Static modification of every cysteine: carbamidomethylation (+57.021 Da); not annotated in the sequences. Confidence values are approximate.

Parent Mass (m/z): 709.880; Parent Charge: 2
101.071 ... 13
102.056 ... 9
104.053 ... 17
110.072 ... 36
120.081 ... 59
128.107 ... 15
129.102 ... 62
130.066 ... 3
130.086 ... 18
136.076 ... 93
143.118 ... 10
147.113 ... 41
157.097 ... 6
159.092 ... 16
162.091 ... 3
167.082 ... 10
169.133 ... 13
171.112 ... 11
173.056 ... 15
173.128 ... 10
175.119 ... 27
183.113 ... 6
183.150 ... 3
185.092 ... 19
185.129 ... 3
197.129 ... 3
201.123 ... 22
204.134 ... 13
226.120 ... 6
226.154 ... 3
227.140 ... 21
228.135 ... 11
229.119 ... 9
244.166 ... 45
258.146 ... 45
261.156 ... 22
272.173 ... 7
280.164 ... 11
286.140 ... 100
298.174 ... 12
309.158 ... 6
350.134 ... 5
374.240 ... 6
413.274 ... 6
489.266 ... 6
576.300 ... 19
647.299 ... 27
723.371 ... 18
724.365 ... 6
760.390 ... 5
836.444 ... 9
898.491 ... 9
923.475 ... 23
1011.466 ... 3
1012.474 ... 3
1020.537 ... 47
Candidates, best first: {"DGLLPSIFSDINK": "confident, 99%"}
Modifications: none
Molecular formula: C64H103N15O21
Monoisotopic mass: 1417.7453 Da
Bond coverage: 10 of 12
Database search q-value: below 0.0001
Residues the ladder does not order: D1-G2, S6-I7
Marked peaks: [(147.113, "y(1)"), (261.156, "y(2)"), (374.240, "y(3)"), (489.266, "y(4)"), (576.300, "y(5)"), (723.371, "y(6)"), (923.475, "y(8)"), (1020.537, "y(9)"), (173.056, "b(2)"), (286.140, "b(3)"), (129.102, "y(1)-H2O"), (130.086, "y(1)-NH3"), (258.146, "a(3)"), (143.118, "internal-GL-CO"), (157.097, "internal-PS-CO"), (167.082, "internal-PS-H2O"), (171.112, "internal-GL"), (173.128, "internal-SI-CO"), (183.113, "internal-SI-H2O"), (185.092, "internal-PS"), (201.123, "internal-SI"), (228.135, "internal-IN"), (229.119, "internal-DI"), (280.164, "internal-LPS-H2O"), (298.174, "internal-LPS"), (350.134, "internal-FSD"), (647.299, "internal-PSIFSD"), (120.081, "Imm-F")]

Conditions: Sampled organism(s): Arabidopsis thaliana. Experimental condition: strain: Col-0; material: roots; treatment: naphthyl acetic acid; dose: 5 µM; time: 3 days after treatment (17 days growth); medium: 0.3x Murashige and Skoog, 1% sucrose, liquid; extract: anti-GFP co-immunoprecipitation of crosslinked microsomes. Enzymatic digestion was performed using trypsin. Spectrometer: Q Exactive.